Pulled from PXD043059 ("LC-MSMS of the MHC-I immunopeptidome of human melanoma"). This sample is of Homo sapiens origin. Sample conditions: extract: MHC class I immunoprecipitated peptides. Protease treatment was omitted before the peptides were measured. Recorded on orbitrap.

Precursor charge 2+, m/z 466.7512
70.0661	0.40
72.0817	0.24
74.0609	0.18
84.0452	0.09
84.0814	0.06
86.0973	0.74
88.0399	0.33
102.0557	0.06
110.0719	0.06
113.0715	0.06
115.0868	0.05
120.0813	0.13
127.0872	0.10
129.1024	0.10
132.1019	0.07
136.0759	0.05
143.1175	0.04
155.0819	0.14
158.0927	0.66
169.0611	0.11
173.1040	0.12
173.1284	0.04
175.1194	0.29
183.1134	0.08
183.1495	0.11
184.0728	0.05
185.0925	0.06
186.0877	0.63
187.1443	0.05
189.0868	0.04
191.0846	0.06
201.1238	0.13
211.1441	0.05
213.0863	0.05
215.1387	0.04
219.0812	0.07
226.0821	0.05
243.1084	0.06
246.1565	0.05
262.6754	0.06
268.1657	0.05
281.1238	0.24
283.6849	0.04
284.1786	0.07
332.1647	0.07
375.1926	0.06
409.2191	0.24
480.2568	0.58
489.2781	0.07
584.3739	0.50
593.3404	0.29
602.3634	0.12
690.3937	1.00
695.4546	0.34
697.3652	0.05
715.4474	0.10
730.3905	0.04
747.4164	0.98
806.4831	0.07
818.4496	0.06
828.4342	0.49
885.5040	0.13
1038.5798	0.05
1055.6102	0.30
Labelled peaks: y1 +R 175.1194, y2 +A 246.1565, y3 +Y 409.2191, y4 +A 480.2568, y5 +L 593.3404, y6 +P 690.3937, y7 +G 747.4164, y8 +A 818.4496, b2 +NA 186.0877, b3 +G 243.1084, y7-NH3 730.3905, b2-NH3 169.0611, b3-NH3 226.0821, a2 158.0927, internal GP-CO 127.0872, internal GP 155.0819, internal PL-CO 183.1495, internal PL 211.1441, internal GPL 268.1657, imm P 70.0661, imm L/I 86.0973, imm Y 136.0759
Leading candidate: NAGPLAYAR, very strong, 99%
Monoisotopic mass: 931.4876 Da
Precursor neutral mass: 931.488 Da
Order not shown by the fragments: none